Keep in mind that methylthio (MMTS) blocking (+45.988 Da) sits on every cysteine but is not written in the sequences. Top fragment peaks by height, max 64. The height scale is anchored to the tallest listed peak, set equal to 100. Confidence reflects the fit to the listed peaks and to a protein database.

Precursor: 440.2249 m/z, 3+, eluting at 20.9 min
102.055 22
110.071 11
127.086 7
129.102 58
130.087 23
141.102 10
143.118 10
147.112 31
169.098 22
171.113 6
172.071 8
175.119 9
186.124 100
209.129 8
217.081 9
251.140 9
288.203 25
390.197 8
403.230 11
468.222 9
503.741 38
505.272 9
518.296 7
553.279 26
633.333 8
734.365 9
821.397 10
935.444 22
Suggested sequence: NVVANSTDKNEK
Estimated probability: 0.99
Formula: C53H91N17O22; Precursor mass error: +0.3 ppm; Matched intensity: 76%; Species: Saccharomyces cerevisiae; Measured neutral mass: 1317.653 Da; Residues the ladder does not order: N1-V2, T7-D8, N10-E11
Explained peaks: y1 = 147.112 | y3 = 390.197 | y4 = 518.296 | y6 = 734.365 | y7 = 821.397 | y8 = 935.444 | y8++ = 468.222 | y9++ = 503.741 | y10++ = 553.279 | y1-H2O = 129.102 | y1-NH3 = 130.087 | y4-NH3++ = 251.140 | a2 = 186.124 | internal VA-CO = 143.118 | internal VA = 171.113 | internal TD = 217.081 | immonium E = 102.055

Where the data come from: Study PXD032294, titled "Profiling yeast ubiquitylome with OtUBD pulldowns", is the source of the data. The sample was prepared from Saccharomyces cerevisiae. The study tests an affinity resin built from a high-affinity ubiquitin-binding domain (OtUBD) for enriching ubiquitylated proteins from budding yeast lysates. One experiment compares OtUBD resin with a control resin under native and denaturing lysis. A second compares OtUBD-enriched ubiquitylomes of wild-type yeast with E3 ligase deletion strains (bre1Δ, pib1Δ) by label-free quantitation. The sample: material: whole cell lysate, affinity pulldown eluate; medium: YPD; time: mid-exponential phase. The peptides come from proteins digested with trypsin. Instrument = Q Exactive.